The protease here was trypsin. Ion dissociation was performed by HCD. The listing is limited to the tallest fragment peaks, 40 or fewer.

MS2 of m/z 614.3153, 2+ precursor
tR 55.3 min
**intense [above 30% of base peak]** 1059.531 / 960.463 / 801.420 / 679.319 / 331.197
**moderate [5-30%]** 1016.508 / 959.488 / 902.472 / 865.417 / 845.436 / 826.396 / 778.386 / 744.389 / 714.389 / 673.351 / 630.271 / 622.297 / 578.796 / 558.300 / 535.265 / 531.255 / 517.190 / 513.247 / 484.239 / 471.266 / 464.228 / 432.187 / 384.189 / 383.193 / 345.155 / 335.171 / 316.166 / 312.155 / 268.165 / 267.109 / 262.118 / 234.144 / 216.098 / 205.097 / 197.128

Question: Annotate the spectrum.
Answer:
y(2) +SK	234.144
y(3) +P	331.197
y(6) +DNI	673.351
y(7) +A	744.389
y(8) +T	845.436
y(9) +D	960.463
y(10) +V	1059.531
y(11)^2 +P	578.796
b(3) +APV	268.165
b(4) +D	383.193
b(5) +T	484.239
int PVD	312.155

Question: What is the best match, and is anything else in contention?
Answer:
1. APVDTADNIPSK, confident
Looks chimeric with: FGGTSVGSAAAM(+15.99)R (2+), giving b(2) 205.097, b(3) 262.118, y(4) 464.228, y(5) 535.265, y(6) 622.297, y(7) 679.319, y(8) 778.386, y(9) 865.417